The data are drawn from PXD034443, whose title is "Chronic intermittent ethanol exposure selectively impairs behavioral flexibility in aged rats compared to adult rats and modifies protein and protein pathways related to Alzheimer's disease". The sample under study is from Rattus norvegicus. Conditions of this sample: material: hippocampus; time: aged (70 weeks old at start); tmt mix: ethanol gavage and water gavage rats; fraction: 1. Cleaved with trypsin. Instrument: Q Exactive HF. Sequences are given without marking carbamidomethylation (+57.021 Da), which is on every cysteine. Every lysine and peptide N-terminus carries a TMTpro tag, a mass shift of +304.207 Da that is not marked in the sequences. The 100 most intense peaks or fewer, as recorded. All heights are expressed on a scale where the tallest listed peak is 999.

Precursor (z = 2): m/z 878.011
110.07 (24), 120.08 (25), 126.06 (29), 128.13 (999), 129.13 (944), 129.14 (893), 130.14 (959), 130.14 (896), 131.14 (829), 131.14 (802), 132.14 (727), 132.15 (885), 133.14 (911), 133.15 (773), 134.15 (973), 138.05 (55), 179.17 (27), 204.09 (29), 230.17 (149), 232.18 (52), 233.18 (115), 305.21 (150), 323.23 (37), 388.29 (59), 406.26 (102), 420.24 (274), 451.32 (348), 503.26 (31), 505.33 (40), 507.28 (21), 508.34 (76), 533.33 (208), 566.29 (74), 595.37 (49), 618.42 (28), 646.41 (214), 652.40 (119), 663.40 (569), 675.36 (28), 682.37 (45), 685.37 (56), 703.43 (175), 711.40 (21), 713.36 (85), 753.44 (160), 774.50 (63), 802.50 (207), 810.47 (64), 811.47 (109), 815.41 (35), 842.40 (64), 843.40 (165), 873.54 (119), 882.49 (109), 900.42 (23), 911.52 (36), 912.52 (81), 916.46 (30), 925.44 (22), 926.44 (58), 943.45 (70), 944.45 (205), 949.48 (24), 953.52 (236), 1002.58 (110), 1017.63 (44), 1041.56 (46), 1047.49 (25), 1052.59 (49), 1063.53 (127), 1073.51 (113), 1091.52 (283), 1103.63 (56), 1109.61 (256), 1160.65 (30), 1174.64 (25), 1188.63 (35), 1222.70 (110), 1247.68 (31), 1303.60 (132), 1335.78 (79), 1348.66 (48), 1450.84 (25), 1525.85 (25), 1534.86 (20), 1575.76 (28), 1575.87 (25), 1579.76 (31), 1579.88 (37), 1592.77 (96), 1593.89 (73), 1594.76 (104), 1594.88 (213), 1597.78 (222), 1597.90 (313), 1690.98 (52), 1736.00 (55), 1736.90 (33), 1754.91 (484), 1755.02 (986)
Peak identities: 451.32 y1, 508.34 y2, 595.37 y3, 652.40 y4, 753.44 y5, 882.49 y6, 953.52 y7, 1052.59 y8, 1109.61 y9, 1222.70 y10, 1335.78 y11, 420.24 b1, 533.33 b2, 646.41 b3, 703.43 b4, 802.50 b5, 873.54 b6, 1002.58 b7, 1103.63 b8, 1160.65 b9, 1247.68 b10, 505.33 a2, 618.42 a3, 774.50 a5, 1755.02 p, 305.21 cleaved tag, 128.13 reporter, 129.13 reporter, 129.14 reporter, 130.14 reporter, 130.14 reporter, 131.14 reporter, 131.14 reporter, 132.14 reporter, 132.15 reporter, 133.14 reporter, 133.15 reporter, 134.15 reporter
Rank 1: DIIGVAETGSGK
Estimated probability: 99%
Modifications: only the fixed ones
Formula: C64[13C]14H133N15[15N]4O25
Calculated mass: 1754.0071 Da
Intensity explained: 74%
Cleavages seen: 11 of 11
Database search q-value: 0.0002
Source protein: Probable ATP-dependent RNA helicase DDX23 (Ddx23, A6KC96)
Protein positions: 429-440
Protein's organism: Rattus norvegicus
Neutral mass: 1754.007 Da
Order not fixed by the main ion series: none